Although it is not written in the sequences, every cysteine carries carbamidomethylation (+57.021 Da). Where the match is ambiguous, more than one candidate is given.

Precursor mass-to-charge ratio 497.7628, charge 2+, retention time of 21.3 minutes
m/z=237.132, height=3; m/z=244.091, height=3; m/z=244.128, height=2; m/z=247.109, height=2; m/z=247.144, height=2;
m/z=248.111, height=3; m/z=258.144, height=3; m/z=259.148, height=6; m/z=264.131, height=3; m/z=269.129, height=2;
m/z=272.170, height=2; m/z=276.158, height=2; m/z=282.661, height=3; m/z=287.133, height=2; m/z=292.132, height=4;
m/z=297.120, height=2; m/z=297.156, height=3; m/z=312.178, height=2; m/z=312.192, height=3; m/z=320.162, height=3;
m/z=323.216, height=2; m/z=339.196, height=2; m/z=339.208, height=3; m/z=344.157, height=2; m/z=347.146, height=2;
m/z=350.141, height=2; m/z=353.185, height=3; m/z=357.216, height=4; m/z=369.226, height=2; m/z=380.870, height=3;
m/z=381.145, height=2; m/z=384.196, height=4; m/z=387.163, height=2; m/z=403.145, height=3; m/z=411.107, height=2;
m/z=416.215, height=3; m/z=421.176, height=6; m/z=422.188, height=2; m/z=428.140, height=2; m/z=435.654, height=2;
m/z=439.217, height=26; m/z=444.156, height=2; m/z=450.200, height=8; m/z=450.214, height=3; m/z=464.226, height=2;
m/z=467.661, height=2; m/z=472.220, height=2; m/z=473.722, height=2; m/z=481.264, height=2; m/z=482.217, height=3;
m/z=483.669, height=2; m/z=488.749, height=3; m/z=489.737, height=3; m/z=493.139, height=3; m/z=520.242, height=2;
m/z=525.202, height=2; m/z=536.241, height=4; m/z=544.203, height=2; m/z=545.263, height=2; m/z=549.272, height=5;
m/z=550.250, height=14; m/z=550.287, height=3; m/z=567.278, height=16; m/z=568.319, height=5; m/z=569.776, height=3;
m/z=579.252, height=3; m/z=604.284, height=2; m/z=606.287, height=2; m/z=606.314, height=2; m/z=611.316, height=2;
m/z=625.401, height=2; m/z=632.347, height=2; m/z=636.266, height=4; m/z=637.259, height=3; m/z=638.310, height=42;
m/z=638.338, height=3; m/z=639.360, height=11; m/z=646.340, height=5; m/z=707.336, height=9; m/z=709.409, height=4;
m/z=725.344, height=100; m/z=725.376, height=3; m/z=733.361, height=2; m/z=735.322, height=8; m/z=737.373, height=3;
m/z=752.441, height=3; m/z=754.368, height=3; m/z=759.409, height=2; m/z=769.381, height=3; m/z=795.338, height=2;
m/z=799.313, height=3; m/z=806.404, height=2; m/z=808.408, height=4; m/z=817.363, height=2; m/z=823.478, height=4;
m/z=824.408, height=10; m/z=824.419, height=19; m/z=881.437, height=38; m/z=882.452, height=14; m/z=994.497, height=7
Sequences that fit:
- LGVSAQYEK, probability 0.99
PTMs: none
Formula: C44H71N11O15
Calculated mass: 993.5131 Da
Mass error: -2.1 ppm
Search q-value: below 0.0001
Protein match: Uncharacterized protein CC_0911 (CC_0911, P33976)
Position in protein: 242-250
Protein's organism: Caulobacter vibrioides
Fragment ions:
  725.344 y6
  638.310 y5
  881.437 y8
  439.217 y3
  824.419 y7
  567.278 y4
  550.250 y4-17
  707.336 y6-18
  450.200 internal SAQY
  421.176 internal QYE
  549.272 y4-18
  357.216 b4
  292.132 internal QY
  488.749 parent-18^2
  258.144 y2-18
  339.208 b4-18
  422.188 y3-17
  806.404 y7-18
  276.158 y2
  287.133 internal SAQ
Further peaks fit a co-eluting peptide: TAALAAQPRP (2+, m/z 498.28): b3 244.128, y2 272.170, y3 369.226, y5 568.319, y6 639.360, y7 752.441, y8 823.478

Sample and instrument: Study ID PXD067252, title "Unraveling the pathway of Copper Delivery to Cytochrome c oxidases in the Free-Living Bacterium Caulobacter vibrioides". Species: Caulobacter vibrioides NA1000. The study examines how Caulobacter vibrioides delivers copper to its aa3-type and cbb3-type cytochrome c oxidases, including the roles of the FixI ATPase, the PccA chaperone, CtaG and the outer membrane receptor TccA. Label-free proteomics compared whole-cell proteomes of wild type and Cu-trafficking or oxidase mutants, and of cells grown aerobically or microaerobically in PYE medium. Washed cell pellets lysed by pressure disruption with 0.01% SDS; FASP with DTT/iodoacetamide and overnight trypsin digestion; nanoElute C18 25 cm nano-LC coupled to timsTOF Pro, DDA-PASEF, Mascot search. Proteins were cut into peptides with trypsin. Data were collected on timsTOF Pro.